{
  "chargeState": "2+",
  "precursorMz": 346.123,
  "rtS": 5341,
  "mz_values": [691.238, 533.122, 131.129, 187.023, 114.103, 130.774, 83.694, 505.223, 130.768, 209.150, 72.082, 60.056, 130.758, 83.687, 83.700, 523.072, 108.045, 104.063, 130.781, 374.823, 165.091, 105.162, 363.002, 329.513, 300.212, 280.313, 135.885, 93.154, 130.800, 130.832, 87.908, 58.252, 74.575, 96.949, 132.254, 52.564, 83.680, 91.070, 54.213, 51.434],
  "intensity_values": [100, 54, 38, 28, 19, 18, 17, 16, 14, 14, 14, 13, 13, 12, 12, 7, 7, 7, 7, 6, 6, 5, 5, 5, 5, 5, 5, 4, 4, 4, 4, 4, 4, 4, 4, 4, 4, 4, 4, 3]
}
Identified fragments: none
Putative peptide: unidentified
Precursor neutral mass: 690.231 Da

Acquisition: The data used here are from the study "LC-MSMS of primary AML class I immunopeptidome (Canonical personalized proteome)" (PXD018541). Origin (species): Homo sapiens. The study sought tumor-specific antigens for an anti-leukemia vaccine by deep profiling of MHC class I-presented peptides from primary acute myeloid leukemia samples of 19 patients. Immunopeptidomes were searched against personalized canonical proteomes derived from each patient's RNA sequencing. One patient sample was expanded as a xenograft tumor in immunodeficient mice. Sample conditions: material: leukemic blasts; clinical group: acute myeloid leukemia; extract: MHC class I peptides. The peptides were analyzed without enzymatic digestion. Spectra were acquired on Q Exactive HF.